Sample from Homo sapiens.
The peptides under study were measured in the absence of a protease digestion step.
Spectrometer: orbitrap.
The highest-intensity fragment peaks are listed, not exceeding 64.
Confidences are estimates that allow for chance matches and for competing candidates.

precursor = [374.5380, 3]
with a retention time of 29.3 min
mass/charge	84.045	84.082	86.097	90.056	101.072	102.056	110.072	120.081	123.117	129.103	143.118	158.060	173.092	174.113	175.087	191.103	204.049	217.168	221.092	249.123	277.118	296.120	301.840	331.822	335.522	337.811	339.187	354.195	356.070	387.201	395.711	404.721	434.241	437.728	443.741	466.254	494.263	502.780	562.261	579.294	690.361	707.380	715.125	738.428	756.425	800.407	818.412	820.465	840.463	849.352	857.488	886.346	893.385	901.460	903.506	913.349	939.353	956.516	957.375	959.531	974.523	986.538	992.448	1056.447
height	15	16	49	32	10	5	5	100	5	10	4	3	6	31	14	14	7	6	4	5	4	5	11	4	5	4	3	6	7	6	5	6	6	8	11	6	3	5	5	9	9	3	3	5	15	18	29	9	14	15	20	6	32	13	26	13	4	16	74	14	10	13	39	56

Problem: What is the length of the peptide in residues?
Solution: Peptide length = 9 residues.

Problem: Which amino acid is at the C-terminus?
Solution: A, alanine.

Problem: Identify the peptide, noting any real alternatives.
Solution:
1) FEREKQLTA - 99%

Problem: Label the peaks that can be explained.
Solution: 84.045 = imm. E-H2O | 84.082 = imm. K-NH3 | 86.097 = imm. L/I | 90.056 = y1 | 101.072 = imm. Q | 102.056 = imm. E | 120.081 = imm. F | 173.092 = y2-H2O | 191.103 = y2 | 249.123 = a2 | 277.118 = b2 | 466.254 = b7 2+ | 562.261 = b4 | 690.361 = b5 | 800.407 = b6-H2O | 818.412 = b6 | 956.516 = y8-H2O | 974.523 = y8

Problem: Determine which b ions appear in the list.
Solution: b2, b4, b5, b6 and b7.

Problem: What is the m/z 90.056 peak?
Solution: For m/z 90.056, the assignment is y1: the last residue (A), charge 1+.

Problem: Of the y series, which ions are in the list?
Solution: y1, y2 and y8.